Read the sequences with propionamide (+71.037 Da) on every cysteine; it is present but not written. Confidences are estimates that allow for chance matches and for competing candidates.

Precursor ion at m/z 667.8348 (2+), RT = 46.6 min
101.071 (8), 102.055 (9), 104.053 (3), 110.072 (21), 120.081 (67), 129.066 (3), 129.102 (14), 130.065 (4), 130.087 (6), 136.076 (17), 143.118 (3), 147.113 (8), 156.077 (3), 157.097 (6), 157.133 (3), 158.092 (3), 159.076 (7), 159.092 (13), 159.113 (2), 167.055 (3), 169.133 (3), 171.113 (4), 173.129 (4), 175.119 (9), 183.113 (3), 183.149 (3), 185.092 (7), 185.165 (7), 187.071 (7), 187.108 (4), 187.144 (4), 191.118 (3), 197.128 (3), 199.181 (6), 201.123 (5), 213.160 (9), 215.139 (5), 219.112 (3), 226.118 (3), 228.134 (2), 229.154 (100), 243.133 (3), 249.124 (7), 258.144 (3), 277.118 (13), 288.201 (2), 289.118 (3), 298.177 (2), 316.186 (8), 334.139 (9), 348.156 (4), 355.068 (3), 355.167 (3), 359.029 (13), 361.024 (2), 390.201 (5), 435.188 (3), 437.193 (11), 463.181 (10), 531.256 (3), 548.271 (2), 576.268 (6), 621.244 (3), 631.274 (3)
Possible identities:
* DAFELWSVASPL | high, 99%
PTMs: none
Chemical formula: C63H91N13O19
Backbone bonds with an ion: 6 of 11
Measured neutral mass: 1333.655 Da
Residues the ladder does not order: D1-A2, W6-A9, P11-L12
Assignments: 102.055 = immonium E | 120.081 = immonium F | 143.118 = VA-CO internal | 157.097 = SP-CO internal | 159.076 = a2 | 159.092 = immonium W | 159.113 = SV-CO internal | 171.113 = VA internal | 185.092 = SP internal | 187.071 = b2 | 187.108 = SV internal | 191.118 = AF-CO internal | 215.139 = EL-CO internal | 219.112 = AF internal | 229.154 = y2 | 243.133 = EL internal | 249.124 = FE-CO internal | 258.144 = SVA internal | 277.118 = FE internal | 298.177 = y3-H2O | 316.186 = y3 | 334.139 = b3 | 348.156 = AFE internal | 390.201 = FEL internal | 435.188 = a4 | 463.181 = b4 | 548.271 = a5 | 576.268 = b5

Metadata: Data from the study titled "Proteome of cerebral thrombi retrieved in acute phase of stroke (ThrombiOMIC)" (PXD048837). The material is from Homo sapiens. Sample details: material: cerebral thrombus; clinical group: acute ischemic stroke with large vessel occlusion; treatment: mechanical thrombectomy; extract: gel portion 130-40 kDa, in-gel tryptic digest. Enzyme used for proteolysis: trypsin. The mass spectrometer used was Q Exactive, with HCD as the fragmentation method.